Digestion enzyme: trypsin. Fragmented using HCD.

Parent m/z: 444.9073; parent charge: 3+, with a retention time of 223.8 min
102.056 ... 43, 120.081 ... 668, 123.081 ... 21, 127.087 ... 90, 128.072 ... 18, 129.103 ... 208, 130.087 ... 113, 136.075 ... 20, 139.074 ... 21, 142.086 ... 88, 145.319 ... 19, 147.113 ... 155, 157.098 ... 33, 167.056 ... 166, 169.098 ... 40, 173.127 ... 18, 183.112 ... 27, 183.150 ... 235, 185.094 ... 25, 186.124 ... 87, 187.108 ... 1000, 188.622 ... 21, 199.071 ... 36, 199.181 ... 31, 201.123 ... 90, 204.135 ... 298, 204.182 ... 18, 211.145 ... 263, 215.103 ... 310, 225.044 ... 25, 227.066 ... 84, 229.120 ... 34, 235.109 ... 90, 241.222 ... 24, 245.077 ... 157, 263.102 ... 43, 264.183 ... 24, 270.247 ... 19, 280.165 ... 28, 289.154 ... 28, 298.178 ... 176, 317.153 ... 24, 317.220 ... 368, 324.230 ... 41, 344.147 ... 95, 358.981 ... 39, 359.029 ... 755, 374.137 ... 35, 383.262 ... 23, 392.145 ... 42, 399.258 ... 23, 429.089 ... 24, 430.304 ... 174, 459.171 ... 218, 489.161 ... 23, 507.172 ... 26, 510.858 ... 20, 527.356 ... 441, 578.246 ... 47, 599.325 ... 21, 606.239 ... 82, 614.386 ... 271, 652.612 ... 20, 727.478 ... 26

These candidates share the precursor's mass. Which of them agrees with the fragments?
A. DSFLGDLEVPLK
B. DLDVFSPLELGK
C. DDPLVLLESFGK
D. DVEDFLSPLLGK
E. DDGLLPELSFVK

The answer is DVEDFLSPLLGK, option D.

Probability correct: 0.99
Peak assignments: a2 = 187.11 | imm. F = 120.08 | y5 = 527.36 | y3 = 317.22 | b2 = 215.10 | y2 = 204.14 | y6 = 614.39 | PL internal = 211.15 | PL-CO internal = 183.15 | b4 = 459.17 | y1-H2O = 129.10 | LSP internal = 298.18 | y4 = 430.30 | ED internal = 245.08 | y1 = 147.11 | y1-NH3 = 130.09 | b3 = 344.15 | LS internal = 201.12 | DF-CO internal = 235.11 | y2-H2O = 186.12 | ED-H2O internal = 227.07 | b5 = 606.24 | a5 = 578.25 | DF internal = 263.10 | imm. E = 102.06 | EDF internal = 392.15 | PLL internal = 324.23 | EDF-H2O internal = 374.14 | VE internal = 229.12 | SP-CO internal = 157.10 | LSP-H2O internal = 280.17 | LS-H2O internal = 183.11 | y7 = 727.48 | SP internal = 185.09 | y5++ = 264.18 | LS-CO internal = 173.13